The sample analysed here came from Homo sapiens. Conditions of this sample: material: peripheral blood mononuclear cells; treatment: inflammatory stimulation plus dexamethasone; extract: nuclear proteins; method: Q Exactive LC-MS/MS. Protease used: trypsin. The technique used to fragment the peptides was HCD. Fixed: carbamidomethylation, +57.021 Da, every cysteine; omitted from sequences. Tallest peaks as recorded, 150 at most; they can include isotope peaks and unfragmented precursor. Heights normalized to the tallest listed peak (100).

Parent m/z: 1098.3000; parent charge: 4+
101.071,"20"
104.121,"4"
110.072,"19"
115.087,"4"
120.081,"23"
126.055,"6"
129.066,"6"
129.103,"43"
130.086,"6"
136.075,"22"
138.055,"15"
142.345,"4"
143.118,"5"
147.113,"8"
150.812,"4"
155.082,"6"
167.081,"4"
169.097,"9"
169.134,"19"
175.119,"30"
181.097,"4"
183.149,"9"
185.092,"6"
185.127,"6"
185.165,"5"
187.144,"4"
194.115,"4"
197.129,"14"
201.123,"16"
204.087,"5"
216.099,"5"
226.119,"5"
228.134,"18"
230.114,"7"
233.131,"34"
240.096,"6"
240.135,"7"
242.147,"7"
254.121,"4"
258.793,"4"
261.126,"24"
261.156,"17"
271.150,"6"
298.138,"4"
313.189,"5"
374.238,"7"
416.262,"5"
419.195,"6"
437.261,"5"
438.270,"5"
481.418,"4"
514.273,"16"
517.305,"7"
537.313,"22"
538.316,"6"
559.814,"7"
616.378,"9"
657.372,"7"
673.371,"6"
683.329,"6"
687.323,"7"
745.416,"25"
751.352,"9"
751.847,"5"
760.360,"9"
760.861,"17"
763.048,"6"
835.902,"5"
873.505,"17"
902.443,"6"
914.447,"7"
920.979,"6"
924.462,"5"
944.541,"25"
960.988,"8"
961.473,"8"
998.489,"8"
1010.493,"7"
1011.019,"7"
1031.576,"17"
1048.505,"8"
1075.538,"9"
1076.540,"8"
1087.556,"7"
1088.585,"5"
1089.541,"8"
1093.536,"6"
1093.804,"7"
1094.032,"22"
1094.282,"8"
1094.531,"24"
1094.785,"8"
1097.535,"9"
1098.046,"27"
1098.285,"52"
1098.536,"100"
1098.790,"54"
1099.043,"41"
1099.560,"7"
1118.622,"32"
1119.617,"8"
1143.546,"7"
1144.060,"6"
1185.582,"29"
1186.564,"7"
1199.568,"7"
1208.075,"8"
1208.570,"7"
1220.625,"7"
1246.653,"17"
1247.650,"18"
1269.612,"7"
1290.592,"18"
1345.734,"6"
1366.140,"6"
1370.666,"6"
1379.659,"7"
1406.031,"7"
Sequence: NRKDIENQYETQITQIEHEVSSSGQEVQSSAKEVTQLR as its M+1 isotope
Estimated confidence: 0.85
Runners-up: none close
PTMs: none; Molecular formula: C182H298N56O70; Calculated mass: 4388.1480 Da; Precursor neutral mass: 4389.171 Da (M+1 peak); Residues whose order the peaks leave open: N1-R2, K3-D4, I5-Q8, Y9-E10, T11-Q12, I13-I16, E17-E19, S21-E26, Q36-L37
Fragment assignments: imm. Q = 101.071; imm. H = 110.072; imm. Y = 136.075; y1 = 175.119; b2-17 = 254.121; b2 = 271.150; y3 = 416.262; y7^2 = 437.261; b4 = 514.273; y4 = 517.305; y10^2 = 559.814; y5 = 616.378; y12^2 = 673.371; b11-18^2 = 687.323; y6 = 745.416; b12-18^2 = 751.352; b12^2 = 760.360; b12^2 isotope = 760.861; y7 = 873.505; y8 = 944.541; y18^2 = 960.988; b8 = 998.489; y9 = 1031.576; b27^3 = 1048.505; parent-18^4 = 1093.536; parent-17^4 = 1093.804; parent^4 = 1098.046; y10 = 1118.622; y10 isotope = 1119.617; b9-18 = 1143.546; b19^2 = 1185.582; y22-17^2 = 1199.568; y22^2 = 1208.075; y22^2 isotope = 1208.570; y11 = 1246.653; y11 isotope = 1247.650; b21-18^2 = 1269.612; b10 = 1290.592; y12 = 1345.734; y25-17^2 = 1370.666